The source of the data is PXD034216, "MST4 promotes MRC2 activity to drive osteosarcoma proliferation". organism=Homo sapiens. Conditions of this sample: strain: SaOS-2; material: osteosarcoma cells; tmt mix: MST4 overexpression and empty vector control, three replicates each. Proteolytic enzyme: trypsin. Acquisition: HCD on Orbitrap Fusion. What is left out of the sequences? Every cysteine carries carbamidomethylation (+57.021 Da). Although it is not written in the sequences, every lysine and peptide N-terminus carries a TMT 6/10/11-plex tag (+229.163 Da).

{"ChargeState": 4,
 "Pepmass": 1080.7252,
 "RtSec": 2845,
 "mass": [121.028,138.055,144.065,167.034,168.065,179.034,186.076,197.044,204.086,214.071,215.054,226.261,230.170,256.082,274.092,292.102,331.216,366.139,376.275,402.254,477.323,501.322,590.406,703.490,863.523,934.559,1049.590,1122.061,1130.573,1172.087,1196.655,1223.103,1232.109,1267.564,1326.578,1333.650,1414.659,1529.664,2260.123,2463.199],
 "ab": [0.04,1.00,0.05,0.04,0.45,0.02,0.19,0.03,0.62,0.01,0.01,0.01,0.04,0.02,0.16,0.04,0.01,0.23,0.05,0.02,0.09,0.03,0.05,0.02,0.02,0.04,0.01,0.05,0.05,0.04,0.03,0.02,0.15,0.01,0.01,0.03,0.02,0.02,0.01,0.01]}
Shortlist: {"TAVNCSSDFDACLITK, glycosylated (about 2060 Da of glycan, composition uncertain)": "90%"}
Measured neutral mass: 4318.872 Da
Peaks accounted for: [(138.055, "HexNAc fragment"), (144.065, "HexNAc fragment"), (168.065, "HexNAc-2H2O"), (186.076, "HexNAc-H2O"), (204.086, "HexNAc"), (230.170, "intact tag"), (274.092, "NeuAc-H2O"), (292.102, "NeuAc"), (331.216, "b1"), (366.139, "HexHexNAc"), (376.275, "y1"), (402.254, "b2"), (477.323, "y2"), (501.322, "b3"), (590.406, "y3"), (703.490, "y4"), (863.523, "y5"), (934.559, "y6"), (1049.590, "y7"), (1130.573, "Y0²⁺"), (1196.655, "y8"), (1232.109, "Y1²⁺"), (1326.578, "b10"), (1333.650, "Y2²⁺"), (2260.123, "Y0"), (2463.199, "Y1")]